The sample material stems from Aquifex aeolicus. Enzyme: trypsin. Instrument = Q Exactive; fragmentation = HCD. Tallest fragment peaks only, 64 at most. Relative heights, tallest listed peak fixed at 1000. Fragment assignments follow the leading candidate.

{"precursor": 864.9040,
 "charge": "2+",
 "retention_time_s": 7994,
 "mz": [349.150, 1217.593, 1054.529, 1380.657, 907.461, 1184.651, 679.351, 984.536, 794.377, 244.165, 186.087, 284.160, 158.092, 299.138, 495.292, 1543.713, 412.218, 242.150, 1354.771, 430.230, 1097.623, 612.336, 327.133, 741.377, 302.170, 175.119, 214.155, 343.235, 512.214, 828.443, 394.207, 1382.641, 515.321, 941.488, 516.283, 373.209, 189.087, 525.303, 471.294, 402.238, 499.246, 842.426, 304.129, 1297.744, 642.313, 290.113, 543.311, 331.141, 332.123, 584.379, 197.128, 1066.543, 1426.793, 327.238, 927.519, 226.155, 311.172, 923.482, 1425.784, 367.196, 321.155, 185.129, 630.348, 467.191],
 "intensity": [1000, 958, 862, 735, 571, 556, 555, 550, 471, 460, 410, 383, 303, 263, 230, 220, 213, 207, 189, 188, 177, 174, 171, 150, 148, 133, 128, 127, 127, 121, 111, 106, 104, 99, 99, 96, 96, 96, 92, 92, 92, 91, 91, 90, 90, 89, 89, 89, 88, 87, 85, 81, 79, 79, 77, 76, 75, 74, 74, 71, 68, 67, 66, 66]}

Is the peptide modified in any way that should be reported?
Nope.

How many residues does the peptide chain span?
Residue count: 13.

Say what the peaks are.
158.092 = a2 | 175.119 = y1 | 186.087 = b2 | 299.138 = int YY-CO | 321.155 = a3 | 327.133 = int YY | 331.141 = b3-H2O | 332.123 = b3-NH3 | 349.150 = b3 | 512.214 = b4 | 516.283 = y4 | 679.351 = y5 | 794.377 = y6 | 907.461 = y7 | 1054.529 = y8 | 1217.593 = y9 | 1380.657 = y10 | 1543.713 = y11

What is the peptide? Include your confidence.
1. NAYYYFLDYNNLR (prob. 0.99)

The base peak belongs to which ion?
The peak at m/z 349.150 is the ion b3, which here means the first 3 residues (NAY), charge 1+.

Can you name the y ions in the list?
y1, y4, y5, y6, y7, y8, y9, y10 and y11.

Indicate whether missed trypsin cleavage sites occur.
No, none.

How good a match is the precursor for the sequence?
The calculated m/z comes out at 864.9045, for an error of -0.5 ppm.